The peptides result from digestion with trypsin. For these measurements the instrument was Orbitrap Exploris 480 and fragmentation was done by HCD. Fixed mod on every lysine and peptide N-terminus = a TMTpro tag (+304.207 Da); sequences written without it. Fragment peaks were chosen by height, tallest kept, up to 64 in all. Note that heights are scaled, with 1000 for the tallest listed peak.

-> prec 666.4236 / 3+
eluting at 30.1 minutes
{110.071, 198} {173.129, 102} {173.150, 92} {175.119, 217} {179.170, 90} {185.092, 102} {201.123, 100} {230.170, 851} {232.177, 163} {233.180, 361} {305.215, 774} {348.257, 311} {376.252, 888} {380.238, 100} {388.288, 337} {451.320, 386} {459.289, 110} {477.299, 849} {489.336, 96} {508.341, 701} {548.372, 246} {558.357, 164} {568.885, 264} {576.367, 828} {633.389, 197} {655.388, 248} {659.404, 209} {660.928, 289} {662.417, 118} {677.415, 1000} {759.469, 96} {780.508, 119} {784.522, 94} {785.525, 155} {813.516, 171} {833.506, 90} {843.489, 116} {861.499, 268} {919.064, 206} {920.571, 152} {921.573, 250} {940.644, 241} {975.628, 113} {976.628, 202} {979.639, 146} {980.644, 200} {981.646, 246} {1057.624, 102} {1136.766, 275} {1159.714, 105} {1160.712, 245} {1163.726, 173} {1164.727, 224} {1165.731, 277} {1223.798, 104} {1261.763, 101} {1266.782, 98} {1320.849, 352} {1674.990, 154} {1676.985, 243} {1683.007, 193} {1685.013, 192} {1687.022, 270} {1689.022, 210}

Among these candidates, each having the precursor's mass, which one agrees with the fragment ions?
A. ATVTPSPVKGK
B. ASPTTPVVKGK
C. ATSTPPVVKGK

Final answer: A, ATVTPSPVKGK. The number of matched b and y ions is 14 for A, 5 for B and 6 for C.

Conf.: 0.99
Fragment matches: int(TV-CO) (173.129); int(PS) (185.092); int(TV) (201.123); tag ion (305.215); a1 (348.257); b1 (376.252); y1 (451.320); b2-H2O (459.289); b2 (477.299); y2 (508.341); a3 (548.372); b3-H2O (558.357); y5 2+ (568.885); b3 (576.367); b4-H2O (659.404); y7 2+ (660.928); b4 (677.415); int(PSPVK) (813.516); a6 (833.506); b6-H2O (843.489); b6 (861.499); y3 (940.644); b8 (1057.624); y5 (1136.766); y6 (1223.798); y7 (1320.849)